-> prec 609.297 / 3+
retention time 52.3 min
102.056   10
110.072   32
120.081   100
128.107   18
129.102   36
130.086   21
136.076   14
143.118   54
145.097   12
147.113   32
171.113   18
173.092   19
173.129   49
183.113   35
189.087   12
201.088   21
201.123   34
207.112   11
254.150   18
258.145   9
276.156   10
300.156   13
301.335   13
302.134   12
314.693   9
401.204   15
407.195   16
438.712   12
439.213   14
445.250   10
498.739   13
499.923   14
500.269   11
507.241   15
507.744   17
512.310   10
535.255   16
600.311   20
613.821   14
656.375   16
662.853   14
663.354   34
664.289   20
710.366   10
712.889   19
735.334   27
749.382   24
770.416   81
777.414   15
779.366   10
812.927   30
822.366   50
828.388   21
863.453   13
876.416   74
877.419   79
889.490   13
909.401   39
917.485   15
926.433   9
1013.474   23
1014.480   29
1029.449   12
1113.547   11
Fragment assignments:
120.081 → imm. F
770.416 → b(7)
143.118 → a(2)
822.366 → y(7)
909.401 → y(8)
129.102 → y(1)-H2O
147.113 → y(1)
735.334 → y(6)
130.086 → y(1)-NH3
828.388 → y(14)²⁺
171.113 → b(2)
656.375 → b(6)
535.255 → y(4)
407.195 → y(3)
917.485 → b(8)
889.490 → a(8)
276.156 → y(2)
102.056 → imm. E
258.145 → b(3)
Leading candidate: AVSRELNFSSAEQMEK
ID confidence: firm, 99%
Modifications: none
Calculated monoisotopic mass: 1824.8676 Da
Protein: Retinal rod rhodopsin-sensitive cGMP 3',5'-cyclic phosphodiesterase subunit delta (Pde6d, O55057)
Order not fixed by the main ion series: A1-V2, R4-L6, A11-E12

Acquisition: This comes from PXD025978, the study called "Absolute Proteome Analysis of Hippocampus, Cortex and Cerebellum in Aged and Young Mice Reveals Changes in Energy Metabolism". The origin of the sample is Mus musculus. Experimental condition: strain: C57BL/10J; extract: SDS lysate, MED FASP LysC and trypsin digest. Peptides were produced with trypsin as the protease. Fragment spectra were generated by HCD and measured on Q Exactive HF.